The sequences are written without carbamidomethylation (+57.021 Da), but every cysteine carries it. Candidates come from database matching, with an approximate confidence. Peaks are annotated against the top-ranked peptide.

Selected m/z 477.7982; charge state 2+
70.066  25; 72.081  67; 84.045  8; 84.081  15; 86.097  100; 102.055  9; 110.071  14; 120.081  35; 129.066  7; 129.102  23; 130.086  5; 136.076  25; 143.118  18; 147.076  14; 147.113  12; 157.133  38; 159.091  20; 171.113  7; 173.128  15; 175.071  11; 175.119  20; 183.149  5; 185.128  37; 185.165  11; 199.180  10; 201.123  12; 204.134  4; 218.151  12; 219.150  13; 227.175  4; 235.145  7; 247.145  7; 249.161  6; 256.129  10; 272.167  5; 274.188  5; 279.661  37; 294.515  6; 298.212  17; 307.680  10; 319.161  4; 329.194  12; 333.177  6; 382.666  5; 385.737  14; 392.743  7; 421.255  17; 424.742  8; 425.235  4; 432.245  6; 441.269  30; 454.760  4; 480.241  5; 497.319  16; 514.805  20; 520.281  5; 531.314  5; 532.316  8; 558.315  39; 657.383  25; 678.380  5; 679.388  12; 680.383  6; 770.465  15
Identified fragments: 175.119: y1, 274.188: y2, 421.255: y3, 558.315: y4, 279.661: y4^2, 657.383: y5, 329.194: y5^2, 770.465: y6, 385.737: y6^2, 185.128: b2, 298.212: b3, 157.133: a2, 199.180: internal LL-CO, 219.150: internal FV-CO, 227.175: internal LL, 247.145: internal FV, 72.081: imm(V), 86.097: imm(L/I), 110.071: imm(H), 120.081: imm(F)
Peptide matches:
- ALLVHFVR (confidence 99%)
Mods: none | Molecular formula: C46H75N13O9 | Calculated mass: 953.5811 Da | Share of listed intensity explained: 54% | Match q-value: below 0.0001 | Neutral mass: 953.582 Da
Looks chimeric with: SSVFVVDAK, charge 2, m/z 476.26; its peaks: 147.113: y1, 175.071: b2, 218.151: y2, 333.177: y3, 432.245: y4, 531.314: y5, 678.380: y6

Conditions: Biological source: Mus musculus. The proteins were cleaved with trypsin. Fragmentation was carried out by HCD, with Q Exactive HF as the instrument.